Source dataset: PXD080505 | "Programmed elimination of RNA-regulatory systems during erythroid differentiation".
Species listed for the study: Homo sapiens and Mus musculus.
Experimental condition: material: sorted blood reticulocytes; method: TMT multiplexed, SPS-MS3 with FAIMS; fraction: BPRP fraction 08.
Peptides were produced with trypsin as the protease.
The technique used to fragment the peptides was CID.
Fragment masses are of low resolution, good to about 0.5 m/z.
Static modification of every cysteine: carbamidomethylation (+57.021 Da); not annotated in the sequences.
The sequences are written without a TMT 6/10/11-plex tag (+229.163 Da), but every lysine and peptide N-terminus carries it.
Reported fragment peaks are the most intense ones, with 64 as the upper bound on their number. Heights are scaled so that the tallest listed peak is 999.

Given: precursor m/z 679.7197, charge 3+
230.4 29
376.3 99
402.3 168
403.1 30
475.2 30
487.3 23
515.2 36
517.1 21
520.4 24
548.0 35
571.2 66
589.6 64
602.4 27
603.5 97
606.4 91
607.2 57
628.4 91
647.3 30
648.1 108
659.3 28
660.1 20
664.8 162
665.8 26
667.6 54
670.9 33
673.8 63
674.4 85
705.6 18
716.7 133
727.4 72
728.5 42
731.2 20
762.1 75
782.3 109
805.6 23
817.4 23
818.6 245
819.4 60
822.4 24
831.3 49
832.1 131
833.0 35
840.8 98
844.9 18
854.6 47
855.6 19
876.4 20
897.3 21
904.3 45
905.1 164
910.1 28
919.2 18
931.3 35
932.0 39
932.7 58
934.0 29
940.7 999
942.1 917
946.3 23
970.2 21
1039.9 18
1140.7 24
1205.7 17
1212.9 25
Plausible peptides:
1) GDILVVATGQPEMVK plus a sodium ion in place of a proton (+21.982 Da), site not determined: 90%
Assigned peaks: 376.3 = y1 | 606.4 = y3 | 854.6 = y5 | 520.4 = y7(2+) | 1140.7 = y8 | 762.1 = y12(2+) | 818.6 = y13(2+) | 402.3 = b2 | 515.2 = b3 | 628.4 = b4 | 727.4 = b5 | 716.7 = b12(2+) | 782.3 = b13(2+) | 822.4 = b14-H2O(2+) | 487.3 = a3 | 728.5 = b5 iso1 | 855.6 = y5 iso1